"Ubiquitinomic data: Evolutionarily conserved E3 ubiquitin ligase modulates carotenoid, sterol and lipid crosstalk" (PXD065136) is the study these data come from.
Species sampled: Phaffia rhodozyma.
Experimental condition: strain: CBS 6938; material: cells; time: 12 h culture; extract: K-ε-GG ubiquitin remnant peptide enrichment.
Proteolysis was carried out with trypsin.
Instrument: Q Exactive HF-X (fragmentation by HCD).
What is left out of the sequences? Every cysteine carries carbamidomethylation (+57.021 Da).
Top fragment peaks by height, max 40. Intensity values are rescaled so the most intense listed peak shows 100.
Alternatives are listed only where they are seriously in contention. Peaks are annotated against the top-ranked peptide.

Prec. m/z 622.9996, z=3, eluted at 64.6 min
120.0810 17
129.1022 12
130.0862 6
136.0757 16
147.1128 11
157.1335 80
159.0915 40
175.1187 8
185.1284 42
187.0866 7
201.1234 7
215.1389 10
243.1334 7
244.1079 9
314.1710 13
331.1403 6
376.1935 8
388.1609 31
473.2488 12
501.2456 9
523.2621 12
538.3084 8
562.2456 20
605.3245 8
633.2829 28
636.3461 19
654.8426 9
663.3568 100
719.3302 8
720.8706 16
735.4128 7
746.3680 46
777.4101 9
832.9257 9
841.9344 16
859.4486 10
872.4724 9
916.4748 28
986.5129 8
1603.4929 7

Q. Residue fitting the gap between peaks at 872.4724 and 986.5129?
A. It works out to 114.0405, which fits asparagine (N) (residue mass 114.0429).

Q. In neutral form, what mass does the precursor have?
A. The m/z less the proton mass (1.00728), all multiplied by 3, is 1865.977 Da.

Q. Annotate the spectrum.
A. y1 +R = 175.12; y3 +SN = 376.19; y4 +F = 523.26; y5 +L = 636.35; y6 +V = 735.41; y7 +H = 872.47; y8 +N = 986.51; y10^2 +PK[+114.0429] = 663.36; y11^2 +D = 720.87; y12^2 +L = 777.41; y13^2 +E = 841.93; b2 +AI = 185.13; b3 +E = 314.17; y10-NH3^2 = 654.84; y13-H2O^2 = 832.93; a2 = 157.13; internal IE-CO = 215.14; internal IE = 243.13; imm(F) = 120.08

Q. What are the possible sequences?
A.
1. AIELDPK[+114.0429]NHVLFSNR 0.99